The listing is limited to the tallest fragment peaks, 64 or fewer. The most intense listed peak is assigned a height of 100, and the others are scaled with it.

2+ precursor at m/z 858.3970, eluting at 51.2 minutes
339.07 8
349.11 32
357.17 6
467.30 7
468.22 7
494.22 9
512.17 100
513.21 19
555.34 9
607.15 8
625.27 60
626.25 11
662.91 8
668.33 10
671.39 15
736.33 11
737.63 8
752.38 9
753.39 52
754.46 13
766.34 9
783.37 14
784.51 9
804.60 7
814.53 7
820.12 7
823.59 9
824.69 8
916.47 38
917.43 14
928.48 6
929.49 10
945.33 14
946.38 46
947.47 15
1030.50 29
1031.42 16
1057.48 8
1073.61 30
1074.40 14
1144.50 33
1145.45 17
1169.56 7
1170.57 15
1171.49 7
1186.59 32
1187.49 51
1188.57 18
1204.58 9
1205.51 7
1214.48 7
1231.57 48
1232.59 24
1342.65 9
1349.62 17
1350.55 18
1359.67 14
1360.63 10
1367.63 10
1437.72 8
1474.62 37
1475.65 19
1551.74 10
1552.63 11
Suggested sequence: QLDQSNNYQIYSDK - 99%
Mods: none; Calculated monoisotopic mass: 1714.7798 Da; Explained intensity: 84%; Observed mass: 1714.779 Da
Peak labels:
- b3-H2O, 339.07
- y3, 349.11
- b3, 357.17
- b4-H2O, 467.30
- y4-H2O, 494.22
- y4, 512.17
- y4 iso1, 513.21
- b5-NH3, 555.34
- y5, 625.27
- y5 iso1, 626.25
- b6-H2O, 668.33
- y11-H2O^2+, 671.39
- y6-NH3, 736.33
- y6, 753.39
- y6 iso1, 754.46
- b7-NH3, 783.37
- b7-NH3 iso1, 784.51
- y7, 916.47
- y7 iso1, 917.43
- b8-H2O, 945.33
- b8-NH3, 946.38
- b8-NH3 iso1, 947.47
- y8, 1030.50
- y8 iso1, 1031.42
- y9, 1144.50
- y9 iso1, 1145.45
- b10-H2O, 1186.59
- b10-NH3, 1187.49
- b10-NH3 iso1, 1188.57
- b10, 1204.58
- b10 iso1, 1205.51
- y10-NH3, 1214.48
- y10, 1231.57
- y10 iso1, 1232.59
- y11-NH3, 1342.65
- b11-H2O, 1349.62
- b11-NH3, 1350.55
- y11, 1359.67
- y11 iso1, 1360.63
- b11, 1367.63
- b12-NH3, 1437.72
- y12, 1474.62
- y12 iso1, 1475.65
- b13-H2O, 1551.74
- b13-NH3, 1552.63

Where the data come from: The study covers Mesomycoplasma hyopneumoniae 232 and Mycoplasma feriruminatoris. The sample: strain: 232; material: cells; medium: Hayflick medium without glucose with 0.5% sodium pyruvate; time: 48 h growth. Digestion was done with trypsin. Tandem mass spectra were obtained on LTQ Orbitrap Velos by means of CID fragmentation. Fragment masses are of low resolution, good to about 0.5 m/z.